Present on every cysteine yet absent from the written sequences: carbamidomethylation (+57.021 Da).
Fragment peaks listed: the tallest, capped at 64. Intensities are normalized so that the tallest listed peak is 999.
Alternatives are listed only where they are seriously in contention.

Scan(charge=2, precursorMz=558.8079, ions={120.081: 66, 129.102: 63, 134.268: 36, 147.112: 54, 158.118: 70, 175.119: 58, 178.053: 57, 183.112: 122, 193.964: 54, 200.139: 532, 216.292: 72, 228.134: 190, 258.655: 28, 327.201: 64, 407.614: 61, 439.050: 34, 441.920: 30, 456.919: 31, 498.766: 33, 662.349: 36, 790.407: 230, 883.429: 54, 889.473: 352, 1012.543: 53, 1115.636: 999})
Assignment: NLVQCLLEK
Conf.: almost certain, 99%
Modifications: only the fixed ones; Mass error: +0.3 ppm; Share of listed intensity explained: 45%; Cleavages seen: 4 of 8; From protein: Transcription termination factor 4, mitochondrial (MTERF4, Q7Z6M4); Location: 72-80; Species: Homo sapiens; Measured neutral mass: 1115.601 Da; Order not fixed by the main ion series: N1-L2, C5-E8
Fragment ions: {"129.102": "y1-H2O", "147.112": "y1", "200.139": "a2", "228.134": "b2", "327.201": "b3", "662.349": "y5", "790.407": "y6", "889.473": "y7"}

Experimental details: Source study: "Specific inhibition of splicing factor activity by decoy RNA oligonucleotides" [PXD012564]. The sample analysed here came from Homo sapiens. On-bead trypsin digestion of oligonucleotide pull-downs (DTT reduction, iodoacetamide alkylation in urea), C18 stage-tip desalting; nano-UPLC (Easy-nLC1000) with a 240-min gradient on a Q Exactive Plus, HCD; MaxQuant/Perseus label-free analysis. Sample conditions: strain: HEK293; material: nuclear extract; extract: biotinylated RNA oligonucleotide pull-down. Proteins were proteolysed with trypsin. The software merged each recognised isotope cluster into one peak at charge 1.